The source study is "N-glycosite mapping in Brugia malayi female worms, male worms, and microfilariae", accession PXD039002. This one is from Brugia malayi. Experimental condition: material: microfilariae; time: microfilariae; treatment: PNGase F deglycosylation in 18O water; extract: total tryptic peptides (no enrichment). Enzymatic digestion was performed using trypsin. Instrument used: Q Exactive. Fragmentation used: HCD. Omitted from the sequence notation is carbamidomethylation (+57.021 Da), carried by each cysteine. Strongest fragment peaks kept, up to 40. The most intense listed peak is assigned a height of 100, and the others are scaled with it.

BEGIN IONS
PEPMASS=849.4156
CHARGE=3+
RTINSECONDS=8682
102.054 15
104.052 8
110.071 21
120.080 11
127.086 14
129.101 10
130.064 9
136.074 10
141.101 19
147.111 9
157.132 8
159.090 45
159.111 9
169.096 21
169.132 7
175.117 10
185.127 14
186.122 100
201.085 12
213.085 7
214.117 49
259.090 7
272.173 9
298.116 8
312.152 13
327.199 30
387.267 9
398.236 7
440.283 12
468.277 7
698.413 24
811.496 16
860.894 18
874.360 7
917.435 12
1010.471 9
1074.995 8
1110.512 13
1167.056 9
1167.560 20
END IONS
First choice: NVLAEWLSVNGLTQFHCAETEK
Confidence: 0.90
Alternatives: none found
Modifications: only the fixed ones
Formula: C112H172N30O36S
Theoretical neutral mass: 2545.2271 Da
Precursor error: -0.8 ppm
Share of listed intensity explained: 66%
Bond coverage: 8 of 21
From protein: 2,3-bisphosphoglycerate-independent phosphoglycerate mutase (ipgm-1, Q4VWF8)
Protein positions: 313-334
Organism: Brugia malayi
Observed mass: 2545.225 Da
Stretches of unproven order: N1-V2, S8-F15, H16-E21
Annotated peaks:
102.054  imm(E)
110.071  imm(H)
120.080  imm(F)
129.101  y1-H2O
147.111  y1
157.132  internal LA-CO
159.090  imm(W)
185.127  internal LA
186.122  a2
201.085  internal AE
214.117  b2
327.199  b3
398.236  b4
860.894  y15^2+
874.360  y7
917.435  y16^2+
1010.471  y17^2+
1074.995  y18^2+
1110.512  y19^2+
1167.056  y20^2+
1167.560  y20^2+ 13C